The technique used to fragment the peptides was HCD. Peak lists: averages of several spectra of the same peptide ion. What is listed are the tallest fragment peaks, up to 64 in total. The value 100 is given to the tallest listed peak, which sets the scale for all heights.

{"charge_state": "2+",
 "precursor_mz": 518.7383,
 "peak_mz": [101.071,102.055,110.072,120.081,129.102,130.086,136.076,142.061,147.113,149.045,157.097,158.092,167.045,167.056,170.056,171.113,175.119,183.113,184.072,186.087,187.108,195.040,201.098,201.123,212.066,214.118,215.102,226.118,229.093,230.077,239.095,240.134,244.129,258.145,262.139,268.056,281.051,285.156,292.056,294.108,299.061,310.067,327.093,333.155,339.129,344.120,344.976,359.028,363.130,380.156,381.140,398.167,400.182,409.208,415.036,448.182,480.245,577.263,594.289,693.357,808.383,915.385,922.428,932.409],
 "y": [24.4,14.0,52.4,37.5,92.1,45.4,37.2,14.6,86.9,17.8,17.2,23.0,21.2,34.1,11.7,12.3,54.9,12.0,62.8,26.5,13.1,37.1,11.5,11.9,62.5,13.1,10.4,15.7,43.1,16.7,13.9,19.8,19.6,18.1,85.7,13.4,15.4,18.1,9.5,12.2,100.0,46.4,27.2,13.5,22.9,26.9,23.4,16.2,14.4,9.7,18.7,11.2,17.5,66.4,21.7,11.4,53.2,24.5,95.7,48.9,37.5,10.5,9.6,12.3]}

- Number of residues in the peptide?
  9 residues.

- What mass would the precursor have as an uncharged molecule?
  Mass (neutral) 1035.462 Da, computed as (m/z − 1.00728) × 2.

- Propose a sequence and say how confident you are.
  NNDVNAFDK
Confidence: near certain

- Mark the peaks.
  147.113 is y1, 262.139 is y2, 409.208 is y3, 480.245 is y4, 594.289 is y5, 693.357 is y6, 808.383 is y7, 922.428 is y8, 229.093 is b2, 344.120 is b3, 129.102 is y1-18, 130.086 is y1-17, 244.129 is y2-18, 577.263 is y5-17, 212.066 is b2-17, 327.093 is b3-17, 201.098 is a2, 158.092 is int NA-28, 186.087 is int NA, 187.108 is int DV-28, 214.118 is int VN, 215.102 is int DV, 230.077 is int ND, 285.156 is int VNA, 333.155 is int NAF, 400.182 is int DVNA, 448.182 is int NAFD, 120.081 is Imm-F